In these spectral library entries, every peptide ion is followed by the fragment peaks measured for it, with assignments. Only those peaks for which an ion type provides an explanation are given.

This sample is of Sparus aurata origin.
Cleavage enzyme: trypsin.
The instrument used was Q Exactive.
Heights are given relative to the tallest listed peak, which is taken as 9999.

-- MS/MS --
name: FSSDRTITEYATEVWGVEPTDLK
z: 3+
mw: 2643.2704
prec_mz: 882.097
m/z, RA, label
203.102, 549, int TE-CO
207.112, 909, a2
213.086, 769, int TE-H2O
229.118, 651, int EV
231.097, 1976, int TE
235.107, 876, b2
244.108, 723, int WG
258.160, 531, int VW-CO
260.196, 1793, y2
286.154, 803, int VW
296.123, 658, int PTD-H2O
314.134, 2510, int PTD
330.165, 661, int TEV
343.177, 496, y6-NH3 2+
375.224, 446, y3
427.219, 1031, int VEPT
445.230, 403, int TITE
472.219, 920, int EVWG
555.308, 790, y5-H2O
573.323, 8817, y5
600.780, 514, b10 2+
627.293, 467, b11-H2O 2+
677.816, 928, b12-H2O 2+
678.315, 1420, b12-H2O 2+ isotope
684.353, 1830, y6-H2O
702.365, 2324, y6
742.337, 1003, b13-H2O 2+
801.431, 2126, y7
807.398, 1095, b7
858.454, 9999, y8
890.427, 655, b8-H2O
908.446, 1072, b8
922.424, 402, b16 2+
922.926, 743, b16 2+ isotope
1037.485, 4575, b9
1044.533, 7201, y9
1143.603, 2024, y10
1200.552, 1961, b10
1243.594, 552, a11
1244.595, 672, a11 isotope
1271.590, 2025, b11
1272.586, 2336, b11 isotope
1354.622, 732, b12-H2O
1355.628, 787, b12-H2O isotope
1372.630, 640, b12
1501.677, 3061, b13
1502.679, 3554, b13 isotope
1572.755, 606, a14
1573.746, 873, a14 isotope
1600.736, 1925, b14
1601.750, 2419, b14 isotope
Probability correct: 0.99

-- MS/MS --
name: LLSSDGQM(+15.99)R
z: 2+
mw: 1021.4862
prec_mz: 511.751
m/z, RA, label
84.045, 1283, immonium Q-NH3
86.097, 9999, immonium L/I
88.039, 294, immonium D
101.071, 696, immonium Q
104.053, 249, immonium M
175.118, 868, y1
199.179, 4931, a2
227.174, 1454, b2
314.205, 141, b3
389.659, 154, y7-H2O 2+
443.235, 808, y4-CH4SO
507.232, 881, y4
558.260, 244, y5-CH4SO
622.258, 471, y5
645.291, 422, y6-CH4SO
709.291, 512, y6
732.323, 2754, y7-CH4SO
778.309, 208, y7-H2O
796.321, 2127, y7
845.400, 161, y8-CH4SO
909.401, 226, y8
Probability correct: 0.99

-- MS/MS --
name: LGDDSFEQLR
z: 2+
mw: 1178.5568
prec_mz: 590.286
m/z, RA, label
84.045, 318, immonium E-H2O
86.097, 9999, immonium L/I
88.039, 119, immonium D
101.071, 308, immonium Q
102.055, 296, immonium E
120.080, 1046, immonium F
143.117, 322, a2
171.112, 485, b2
175.118, 434, y1
258.143, 108, a3
286.138, 224, b3
288.201, 138, y2
401.164, 102, b4
416.259, 213, y3
545.301, 355, y4
692.369, 418, y5
779.400, 588, y6
894.427, 375, y7
1009.453, 347, y8
1066.474, 837, y9
Probability correct: 0.99

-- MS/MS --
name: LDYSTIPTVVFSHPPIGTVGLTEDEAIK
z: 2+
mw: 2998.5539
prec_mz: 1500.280
m/z, RA, label
229.117, 550, b2
260.195, 854, y2
280.164, 878, int PTV-H2O
298.174, 891, int PTV
331.231, 784, y3
392.179, 1277, b3
397.243, 1128, int PTVV
460.274, 1185, y4
461.201, 719, b4-H2O
562.248, 3687, b5-H2O
575.300, 755, y5
580.258, 1673, b5
665.348, 787, a6
675.332, 1331, b6-H2O
693.343, 1189, b6
770.418, 617, y15 2+
805.385, 825, y7
918.465, 558, y8
975.483, 730, y9
1154.108, 2586, y22 2+
1154.610, 5672, y22 2+ isotope
1386.219, 994, y26 2+
1442.745, 1734, y14
1443.745, 1820, y27 2+
1460.728, 1376, b13
1461.738, 1512, b13 isotope
1491.754, 953, prec-NH3 2+
1522.815, 720, y15-NH3
1539.816, 9999, y15
1676.883, 564, y16
1763.896, 679, y17
1764.895, 1220, y17 isotope
1910.974, 1169, y18
2010.028, 1111, y19
2289.161, 757, y22-H2O
2307.212, 3103, y22
2308.210, 6476, y22 isotope
Probability correct: 0.99